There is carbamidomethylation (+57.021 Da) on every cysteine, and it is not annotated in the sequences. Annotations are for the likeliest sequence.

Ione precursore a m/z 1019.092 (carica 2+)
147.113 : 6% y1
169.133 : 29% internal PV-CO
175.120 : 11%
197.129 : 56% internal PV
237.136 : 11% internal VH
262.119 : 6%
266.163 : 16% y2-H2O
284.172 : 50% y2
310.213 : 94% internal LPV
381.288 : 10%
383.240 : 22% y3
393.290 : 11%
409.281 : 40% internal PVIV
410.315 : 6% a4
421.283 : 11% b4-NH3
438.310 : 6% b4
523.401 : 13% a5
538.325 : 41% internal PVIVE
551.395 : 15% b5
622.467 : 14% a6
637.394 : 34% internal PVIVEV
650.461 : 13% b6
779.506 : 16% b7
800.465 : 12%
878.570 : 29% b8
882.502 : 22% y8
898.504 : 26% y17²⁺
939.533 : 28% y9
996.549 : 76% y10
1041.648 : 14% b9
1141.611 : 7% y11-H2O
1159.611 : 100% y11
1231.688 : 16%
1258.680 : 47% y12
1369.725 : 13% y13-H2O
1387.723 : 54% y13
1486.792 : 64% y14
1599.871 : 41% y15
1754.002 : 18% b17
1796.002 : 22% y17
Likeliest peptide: KLPVIVEVYGGPTTTVVHK
Confidence: 99%
PTMs: none; Chemical formula: C95H157N23O26; Calculated monoisotopic mass: 2036.1670 Da; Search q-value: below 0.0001; Protein match: Peptidase, S9B (Dipeptidyl peptidase IV) subfamily (MXAN_6038, Q1CZK0); Stretches of unproven order: K1-L2, P3-V4, P12-V16

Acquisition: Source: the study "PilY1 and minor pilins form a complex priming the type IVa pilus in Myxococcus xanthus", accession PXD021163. Sample organism: Myxococcus xanthus DK 1622. Experimental condition: strain: DK1622 derivative. Digestion of the proteins employed trypsin. The data come from Q Exactive.